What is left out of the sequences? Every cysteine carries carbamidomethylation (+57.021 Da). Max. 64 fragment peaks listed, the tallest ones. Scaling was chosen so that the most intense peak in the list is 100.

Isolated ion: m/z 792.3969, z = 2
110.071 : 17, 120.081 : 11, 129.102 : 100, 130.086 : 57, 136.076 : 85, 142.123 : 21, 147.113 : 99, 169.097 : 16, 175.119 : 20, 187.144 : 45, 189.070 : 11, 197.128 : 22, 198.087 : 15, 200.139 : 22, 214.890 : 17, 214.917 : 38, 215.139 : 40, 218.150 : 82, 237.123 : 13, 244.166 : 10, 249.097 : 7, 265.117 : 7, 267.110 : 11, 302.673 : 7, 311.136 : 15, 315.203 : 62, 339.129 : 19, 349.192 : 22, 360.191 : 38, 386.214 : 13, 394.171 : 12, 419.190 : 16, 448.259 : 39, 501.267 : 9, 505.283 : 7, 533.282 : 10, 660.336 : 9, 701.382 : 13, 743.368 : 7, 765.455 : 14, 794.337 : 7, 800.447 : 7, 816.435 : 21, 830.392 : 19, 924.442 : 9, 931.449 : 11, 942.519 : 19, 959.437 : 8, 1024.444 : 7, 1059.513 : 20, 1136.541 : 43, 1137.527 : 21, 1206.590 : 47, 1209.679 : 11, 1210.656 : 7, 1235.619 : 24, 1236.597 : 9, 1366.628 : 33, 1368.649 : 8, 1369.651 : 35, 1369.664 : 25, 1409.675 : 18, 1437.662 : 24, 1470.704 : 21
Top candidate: ITYFQDRPDVMAK (confidence 0.99)
Mods: none
Elemental formula: C71H110N18O21S
Calculated mass: 1582.7814 Da
Share of listed intensity explained: 66%
Bond coverage: 11 of 12
Species: Brachypodium distachyon
Precursor neutral mass: 1582.779 Da
Stretches of unproven order: P8-D9
Explained peaks: 147.113: y1; 218.150: y2; 349.192: y3; 448.259: y4; 660.336: y6; 816.435: y7; 931.449: y8; 1059.513: y9; 1206.590: y10; 1369.651: y11; 1470.704: y12; 215.139: b2; 924.442: b7; 1136.541: b9; 1235.619: b10; 1366.628: b11; 1437.662: b12; 129.102: y1-H2O; 130.086: y1-NH3; 200.139: y2-H2O; 197.128: b2-H2O; 360.191: b3-H2O; 187.144: a2; 1409.675: a12; 237.123: TY-CO internal; 265.117: TY internal; 311.136: YF internal; 120.081: imm(F); 136.076: imm(Y)

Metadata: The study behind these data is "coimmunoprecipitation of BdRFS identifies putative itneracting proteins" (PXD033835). Sampled organism(s): Brachypodium distachyon. For digestion, trypsin was used. Instrument = Q Exactive HF. The peak lists were processed by MaxQuant, which moves fragments of known charge to their 1+ m/z.